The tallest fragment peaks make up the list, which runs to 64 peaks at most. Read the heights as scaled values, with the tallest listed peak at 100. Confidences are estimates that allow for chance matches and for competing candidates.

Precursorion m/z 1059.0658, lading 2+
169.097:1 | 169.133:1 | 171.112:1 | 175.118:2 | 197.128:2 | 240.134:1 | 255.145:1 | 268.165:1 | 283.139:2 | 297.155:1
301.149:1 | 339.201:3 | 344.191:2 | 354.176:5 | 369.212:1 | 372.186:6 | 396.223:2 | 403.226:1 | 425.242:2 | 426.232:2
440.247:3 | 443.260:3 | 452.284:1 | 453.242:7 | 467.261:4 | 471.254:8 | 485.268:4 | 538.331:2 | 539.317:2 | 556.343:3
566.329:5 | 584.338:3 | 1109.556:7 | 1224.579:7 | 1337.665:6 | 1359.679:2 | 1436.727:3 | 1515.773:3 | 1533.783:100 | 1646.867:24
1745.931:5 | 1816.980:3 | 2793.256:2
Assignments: 175.118 y1+, 403.226 y3+, 1109.556 y9+, 1224.579 y10+, 1337.665 y11+, 1436.727 y12+, 1533.783 y13+, 1646.867 y14+, 1745.931 y15+, 1816.980 y16+, 301.149 b4+, 372.186 b5+, 471.254 b6+, 584.338 b7+, 1515.773 y13-H2O+, 283.139 b4-H2O+, 354.176 b5-H2O+, 453.242 b6-H2O+, 566.329 b7-H2O+, 344.191 a5+, 443.260 a6+, 556.343 a7+, 169.133 PV-CO internal, 171.112 VA internal, 197.128 PV internal
Best hit: GGSVAVLPVIDSTNQYLLDR
Reliability: 99%
Modified residues: none | Monoisotopic mass: 2116.1164 Da | Precursor error: +0.3 ppm | Intensity explained: 86% | Bond coverage: 10 of 19 | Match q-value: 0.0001 | Protein match: Bifunctional ligase/repressor BirA (birA, P06709) | Location: 78-97 | Observed mass: 2116.117 Da

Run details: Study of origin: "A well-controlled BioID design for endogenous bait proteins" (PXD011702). Taxon: Homo sapiens. The proteins underwent trypsin digestion. What were the spectra measured on? Q Exactive. Fragment peaks have been charge-reduced to 1+ wherever their charge could be determined.